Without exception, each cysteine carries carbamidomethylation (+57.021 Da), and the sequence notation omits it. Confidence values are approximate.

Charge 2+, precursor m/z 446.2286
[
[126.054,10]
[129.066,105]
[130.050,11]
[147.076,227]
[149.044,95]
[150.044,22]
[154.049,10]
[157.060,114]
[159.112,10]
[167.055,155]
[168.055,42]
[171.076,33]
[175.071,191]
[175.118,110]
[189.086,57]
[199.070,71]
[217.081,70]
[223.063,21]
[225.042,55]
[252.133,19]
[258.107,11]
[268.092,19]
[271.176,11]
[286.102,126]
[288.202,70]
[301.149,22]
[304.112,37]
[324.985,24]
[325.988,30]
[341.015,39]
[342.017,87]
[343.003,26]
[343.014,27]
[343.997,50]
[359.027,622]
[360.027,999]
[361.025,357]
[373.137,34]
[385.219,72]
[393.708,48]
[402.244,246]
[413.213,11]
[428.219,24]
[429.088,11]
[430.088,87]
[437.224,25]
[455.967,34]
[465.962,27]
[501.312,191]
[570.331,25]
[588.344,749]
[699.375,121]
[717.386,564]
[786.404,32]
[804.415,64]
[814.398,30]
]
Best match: SSESVNLR
Conf.: 99%
Modified residues: none; Calculated monoisotopic mass: 890.4458 Da; Precursor error: -3.5 ppm; Matched intensity: 51%; Cleavages seen: 7 of 7; From protein: Interferon-related developmental regulator 2 (IFRD2, Q12894); Location: 270-277; Organism: Homo sapiens; Precursor neutral mass: 890.443 Da
Ions assigned:
147.076  a2
157.060  b2-H2O
175.071  b2
175.118  y1
189.086  internal-SE-CO
199.070  internal-SE-H2O
217.081  internal-SE
271.176  y2-NH3
286.102  b3-H2O
288.202  y2
301.149  internal-SVN
304.112  b3
373.137  b4-H2O
385.219  y3-NH3
393.708  y7-H2O(2+)
402.244  y3
437.224  precursor-H2O(2+)
501.312  y4
570.331  y5-H2O
588.344  y5
699.375  y6-H2O
717.386  y6
786.404  y7-H2O
804.415  y7

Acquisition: Sampled organism(s): Homo sapiens. Fragmentation = HCD.